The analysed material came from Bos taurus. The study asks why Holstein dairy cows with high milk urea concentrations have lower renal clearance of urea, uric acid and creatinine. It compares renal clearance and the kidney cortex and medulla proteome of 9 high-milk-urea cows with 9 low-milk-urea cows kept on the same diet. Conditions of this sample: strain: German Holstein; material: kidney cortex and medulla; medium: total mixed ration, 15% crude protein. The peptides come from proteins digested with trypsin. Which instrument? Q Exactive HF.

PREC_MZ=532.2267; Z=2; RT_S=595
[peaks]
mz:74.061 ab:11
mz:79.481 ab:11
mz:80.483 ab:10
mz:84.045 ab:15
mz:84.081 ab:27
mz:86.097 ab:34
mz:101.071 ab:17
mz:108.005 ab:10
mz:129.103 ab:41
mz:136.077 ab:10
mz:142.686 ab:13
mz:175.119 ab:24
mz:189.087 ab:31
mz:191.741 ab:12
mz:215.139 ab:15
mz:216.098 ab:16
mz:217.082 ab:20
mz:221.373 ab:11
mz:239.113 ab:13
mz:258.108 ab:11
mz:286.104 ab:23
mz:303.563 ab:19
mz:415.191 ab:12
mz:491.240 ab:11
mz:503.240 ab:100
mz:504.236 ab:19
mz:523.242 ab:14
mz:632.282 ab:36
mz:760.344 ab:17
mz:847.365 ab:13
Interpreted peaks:
y1 +R	175.119
y4 +PC(pam)G	503.240
y5 +E	632.282
y6 +Q	760.344
y7 +S	847.365
b2 +DT	217.082
b3-H2O	286.104
a2	189.087
int. SQ	216.098
int. QE	258.108
imm. T	74.061
imm. E-H2O	84.045
imm. Q	101.071
Best match: DTSQEPC(pam)GR
Chance of being right: 0.99
Chemical formula: C40H66N14O18S; Monoisotopic mass: 1062.4400 Da; Error: -1.1 ppm; Share of listed intensity explained: 54%; Cleavages seen: 5 of 8; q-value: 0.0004; Organism: Bos taurus; Order not fixed by the main ion series: D1-T2, P6-G8